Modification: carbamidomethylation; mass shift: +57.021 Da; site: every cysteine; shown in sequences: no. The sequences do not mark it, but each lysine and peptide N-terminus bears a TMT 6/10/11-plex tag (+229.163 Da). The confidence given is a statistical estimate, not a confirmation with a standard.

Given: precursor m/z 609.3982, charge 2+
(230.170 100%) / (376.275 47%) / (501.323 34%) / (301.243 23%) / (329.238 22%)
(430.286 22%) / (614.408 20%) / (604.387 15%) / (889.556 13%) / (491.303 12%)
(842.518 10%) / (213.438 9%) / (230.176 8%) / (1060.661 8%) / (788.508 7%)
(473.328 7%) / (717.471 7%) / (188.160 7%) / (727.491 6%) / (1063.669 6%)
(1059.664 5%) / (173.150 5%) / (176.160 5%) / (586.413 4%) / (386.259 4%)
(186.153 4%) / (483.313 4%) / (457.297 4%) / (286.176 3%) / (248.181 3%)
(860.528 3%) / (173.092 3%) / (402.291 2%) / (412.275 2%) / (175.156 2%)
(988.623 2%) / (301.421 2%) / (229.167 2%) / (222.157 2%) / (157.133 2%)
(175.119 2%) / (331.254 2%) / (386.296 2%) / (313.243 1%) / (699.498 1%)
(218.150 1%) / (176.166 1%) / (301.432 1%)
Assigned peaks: {"intact tag": 230.170, "y1": 376.275, "b3": 501.323, "a1": 301.243, "b1": 329.238, "b2": 430.286, "b4": 614.408, "y3": 604.387, "y6": 889.556, "y2": 491.303, "b6": 842.518, "y5": 788.508, "a3": 473.328, "y4": 717.471, "b5": 727.491, "a4": 586.413, "b3-H2O": 483.313, "internal TAI": 286.176, "internal TA": 173.092, "a2": 402.291, "b2-H2O": 412.275, "a5": 699.498}
ID: VTAILDK
Estimated confidence: very high
Mods: only the fixed ones
Bonds covered: 6 of 6
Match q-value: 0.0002
Protein match: Neurofibromin (Nf1, Q04690)
Location: 1973-1979
Observed mass: 1216.782 Da
Order not fixed by the main ion series: none

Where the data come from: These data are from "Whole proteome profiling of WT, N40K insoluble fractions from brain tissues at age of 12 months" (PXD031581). The sample is from Mus musculus. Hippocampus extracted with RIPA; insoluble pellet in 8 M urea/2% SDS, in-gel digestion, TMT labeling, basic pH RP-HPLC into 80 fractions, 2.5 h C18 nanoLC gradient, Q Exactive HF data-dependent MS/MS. Experimental condition: run type: fraction series; material: hippocampus; time: 12 months of age; extract: RIPA-insoluble fraction (8 M urea, 2% SDS); tmt mix: wild type and N40K transgenic; fraction: 25. The digest was prepared with trypsin. The instrument was Q Exactive HF, and the fragmentation method was HCD.